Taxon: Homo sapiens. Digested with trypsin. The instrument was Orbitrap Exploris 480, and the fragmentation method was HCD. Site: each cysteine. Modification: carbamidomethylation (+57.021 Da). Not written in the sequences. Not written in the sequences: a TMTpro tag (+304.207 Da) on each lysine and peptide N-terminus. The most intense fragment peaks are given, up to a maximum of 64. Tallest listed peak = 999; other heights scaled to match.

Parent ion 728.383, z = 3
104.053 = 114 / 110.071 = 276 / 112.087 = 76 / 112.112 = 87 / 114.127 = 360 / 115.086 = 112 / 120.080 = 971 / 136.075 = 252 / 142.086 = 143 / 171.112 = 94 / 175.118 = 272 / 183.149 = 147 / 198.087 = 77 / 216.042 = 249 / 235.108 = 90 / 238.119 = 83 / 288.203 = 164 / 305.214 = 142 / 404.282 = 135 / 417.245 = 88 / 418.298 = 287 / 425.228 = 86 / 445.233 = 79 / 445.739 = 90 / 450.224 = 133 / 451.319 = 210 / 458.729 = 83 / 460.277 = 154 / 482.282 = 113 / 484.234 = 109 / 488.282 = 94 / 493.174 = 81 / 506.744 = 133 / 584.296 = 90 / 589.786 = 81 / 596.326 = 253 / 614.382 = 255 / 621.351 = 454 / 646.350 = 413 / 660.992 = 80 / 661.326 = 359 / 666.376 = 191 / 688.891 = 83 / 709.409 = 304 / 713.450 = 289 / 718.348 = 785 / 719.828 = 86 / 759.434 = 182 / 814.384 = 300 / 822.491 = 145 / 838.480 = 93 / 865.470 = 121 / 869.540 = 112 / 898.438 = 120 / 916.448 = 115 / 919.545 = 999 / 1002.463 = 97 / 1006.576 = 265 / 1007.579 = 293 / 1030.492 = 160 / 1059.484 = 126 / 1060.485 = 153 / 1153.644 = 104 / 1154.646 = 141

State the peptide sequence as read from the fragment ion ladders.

Precursor m/z 728.383 at 3+ works out to 2182.127 Da neutral mass.

The y series is read from the C-terminus and starts from water plus a proton (19.018):
y1 175.118: +156.100 = R
y(n) 482.282: +307.164 = an unassigned stretch
y(n) 596.326: +114.044 = N
y(n) 709.409: +113.083 = L/I
y(n) 822.491: +113.082 = L/I
y(n) 919.545: +97.054 = P
y(n) 1006.576: +87.031 = S
y(n) 1153.644: +147.068 = F
Taking the last y ion from MH+ leaves 1029.49 = an unassigned stretch

b series from the N-terminal end, starting value H+ (1.007):
b1 418.298: +417.291 = L/I with the terminal +304.21
b2 661.326: +243.028 = Y(+79.97)
b3 718.348: +57.022 = G
b5 916.448: +198.100 = a mass that would fit P + T
b6 1030.492: +114.044 = N

Result: LY(+79.97)G<gap 198.100>NFSPLLN<gap 307.164>R, incomplete where a mass is shown. Leu and Ile weigh the same, so both are written L.

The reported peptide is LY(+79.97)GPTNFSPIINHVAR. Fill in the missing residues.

The gap of 198.100 is PT, calculated 198.100.
The gap of 307.164 is HVA, calculated 307.164.
The whole peptide comes to 2182.126 Da, against 2182.127 measured.

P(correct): 99%
Peak identities: 110.071 = H immonium, 112.087 = R-NH3 immonium, 120.080 = F immonium, 136.075 = Y immonium, 171.112 = int VA, 175.118 = y1, 216.042 = Y(ph) immonium, 235.108 = int FS, 305.214 = cleaved tag, 418.298 = b1, 460.277 = y8^2+, 482.282 = y4, 596.326 = y5, 661.326 = b2, 709.409 = y6, 718.348 = b3, 822.491 = y7, 898.438 = b5-H2O, 916.448 = b5, 919.545 = y8, 1006.576 = y9, 1007.579 = y9 13C, 1030.492 = b6, 1153.644 = y10, 1154.646 = y10 13C